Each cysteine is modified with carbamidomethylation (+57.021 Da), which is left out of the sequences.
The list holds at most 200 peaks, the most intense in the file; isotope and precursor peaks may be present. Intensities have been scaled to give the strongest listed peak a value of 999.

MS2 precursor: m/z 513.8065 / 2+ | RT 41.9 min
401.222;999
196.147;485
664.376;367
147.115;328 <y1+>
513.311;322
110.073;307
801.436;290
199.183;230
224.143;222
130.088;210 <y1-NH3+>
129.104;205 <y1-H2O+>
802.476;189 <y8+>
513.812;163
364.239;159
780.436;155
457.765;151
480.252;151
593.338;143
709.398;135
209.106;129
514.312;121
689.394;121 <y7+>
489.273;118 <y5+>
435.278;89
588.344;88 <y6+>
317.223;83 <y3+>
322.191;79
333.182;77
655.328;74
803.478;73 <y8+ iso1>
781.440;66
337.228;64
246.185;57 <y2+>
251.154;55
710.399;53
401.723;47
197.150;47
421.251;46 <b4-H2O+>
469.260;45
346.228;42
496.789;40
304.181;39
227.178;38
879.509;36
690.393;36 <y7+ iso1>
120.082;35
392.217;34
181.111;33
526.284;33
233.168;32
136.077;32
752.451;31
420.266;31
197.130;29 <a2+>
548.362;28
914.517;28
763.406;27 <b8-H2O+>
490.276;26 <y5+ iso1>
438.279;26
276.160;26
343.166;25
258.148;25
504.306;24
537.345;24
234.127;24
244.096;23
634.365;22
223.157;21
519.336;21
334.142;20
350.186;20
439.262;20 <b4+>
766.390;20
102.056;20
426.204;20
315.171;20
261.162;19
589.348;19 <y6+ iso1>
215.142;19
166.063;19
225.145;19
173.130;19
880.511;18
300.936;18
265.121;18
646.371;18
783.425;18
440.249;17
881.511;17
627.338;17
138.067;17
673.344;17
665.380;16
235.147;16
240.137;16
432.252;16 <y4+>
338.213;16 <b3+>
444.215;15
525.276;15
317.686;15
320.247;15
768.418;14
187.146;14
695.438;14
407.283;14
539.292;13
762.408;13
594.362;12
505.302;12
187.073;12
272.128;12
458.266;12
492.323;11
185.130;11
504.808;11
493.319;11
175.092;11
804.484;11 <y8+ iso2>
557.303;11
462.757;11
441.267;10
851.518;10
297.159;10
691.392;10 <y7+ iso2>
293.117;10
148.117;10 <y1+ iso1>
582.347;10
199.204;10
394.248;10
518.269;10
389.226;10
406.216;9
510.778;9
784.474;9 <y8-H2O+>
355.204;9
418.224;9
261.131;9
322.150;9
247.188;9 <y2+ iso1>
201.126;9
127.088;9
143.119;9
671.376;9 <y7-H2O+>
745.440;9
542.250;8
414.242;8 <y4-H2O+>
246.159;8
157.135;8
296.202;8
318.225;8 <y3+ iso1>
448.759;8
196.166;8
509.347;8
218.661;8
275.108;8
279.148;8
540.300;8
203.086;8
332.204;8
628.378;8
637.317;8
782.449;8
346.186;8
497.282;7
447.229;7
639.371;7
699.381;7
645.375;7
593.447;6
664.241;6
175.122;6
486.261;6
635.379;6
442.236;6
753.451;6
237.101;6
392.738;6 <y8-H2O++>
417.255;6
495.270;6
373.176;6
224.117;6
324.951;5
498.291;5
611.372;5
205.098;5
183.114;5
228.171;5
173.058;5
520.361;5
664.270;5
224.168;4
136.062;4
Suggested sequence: (-17.03)-QILTVGDAVK [fairly high]
PTMs: cyclisation to pyroglutamate on the N-terminus; Calculated monoisotopic mass: 1025.5757 Da; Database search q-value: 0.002; Source protein: Acyl carrier protein (acpA, A0A1D2KVW7); Position in protein: 63-72; Taxon: Brochothrix thermosphacta
Probable co-eluting peptide: LLHAIFGEK [z=2] - b2+ at 227.18 | y2+ at 276.16 | y3+ at 333.18 | b3+ at 364.24 | b4+ at 435.28 | y4+ at 480.25 | b5+ at 548.36 | y5+ at 593.34 | y6+ at 664.38 | b6+ at 695.44 | b7+ at 752.45 | y7+ at 801.44 | y8+ at 914.52

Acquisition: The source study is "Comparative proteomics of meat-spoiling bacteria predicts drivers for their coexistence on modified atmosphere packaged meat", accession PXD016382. Sample details: material: bacterial cells; medium: meat simulation medium; time: exponential growth phase. For digestion, trypsin was used. Fragmentation: HCD; instrument: Q Exactive HF-X.